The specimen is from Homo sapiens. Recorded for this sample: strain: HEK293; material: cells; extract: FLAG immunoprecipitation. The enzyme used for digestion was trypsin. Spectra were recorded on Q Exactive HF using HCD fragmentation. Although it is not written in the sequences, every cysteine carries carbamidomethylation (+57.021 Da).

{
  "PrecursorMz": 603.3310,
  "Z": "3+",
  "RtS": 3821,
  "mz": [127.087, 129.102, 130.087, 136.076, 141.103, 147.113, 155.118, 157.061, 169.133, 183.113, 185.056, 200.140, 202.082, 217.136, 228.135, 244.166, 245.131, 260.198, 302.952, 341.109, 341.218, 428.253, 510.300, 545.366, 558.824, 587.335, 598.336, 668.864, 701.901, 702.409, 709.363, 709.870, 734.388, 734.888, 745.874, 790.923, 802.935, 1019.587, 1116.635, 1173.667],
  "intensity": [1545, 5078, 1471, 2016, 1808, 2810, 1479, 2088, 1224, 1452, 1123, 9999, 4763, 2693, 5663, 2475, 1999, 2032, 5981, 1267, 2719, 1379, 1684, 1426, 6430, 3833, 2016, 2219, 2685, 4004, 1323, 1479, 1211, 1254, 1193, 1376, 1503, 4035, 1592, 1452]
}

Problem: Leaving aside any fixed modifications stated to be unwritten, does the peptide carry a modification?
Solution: None to report.

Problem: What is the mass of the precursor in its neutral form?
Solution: 1806.971 Da, i.e. (m/z − 1.00728) × 3.

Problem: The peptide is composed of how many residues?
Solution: Number of residues: 17.

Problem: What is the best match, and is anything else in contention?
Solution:
1. NILMYGPPGTGKTLFAK (99%)

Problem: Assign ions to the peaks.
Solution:
- y1-H2O, 129.102
- y1-NH3, 130.087
- immonium Y, 136.076
- y1, 147.113
- y3 2+, 183.113
- a2, 200.140
- internal-LM-CO, 217.136
- b2, 228.135
- internal-LM, 245.131
- b3, 341.218
- y10 2+, 510.300
- y11 2+, 558.824
- y12 2+, 587.335
- y13 2+, 668.864
- y14 2+, 734.388
- y14 2+ M+1, 734.888
- y15 2+, 790.923
- y10, 1019.587
- y11, 1116.635
- y12, 1173.667

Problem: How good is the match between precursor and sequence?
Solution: Theoretical m/z 603.3307; mass error +0.5 ppm.

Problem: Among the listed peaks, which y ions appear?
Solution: y1, y3, y10, y11, y12, y13, y14 and y15.

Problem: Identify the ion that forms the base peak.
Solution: The ion a2 accounts for m/z 200.140: the first 2 residues (NI), charge 1+, minus CO.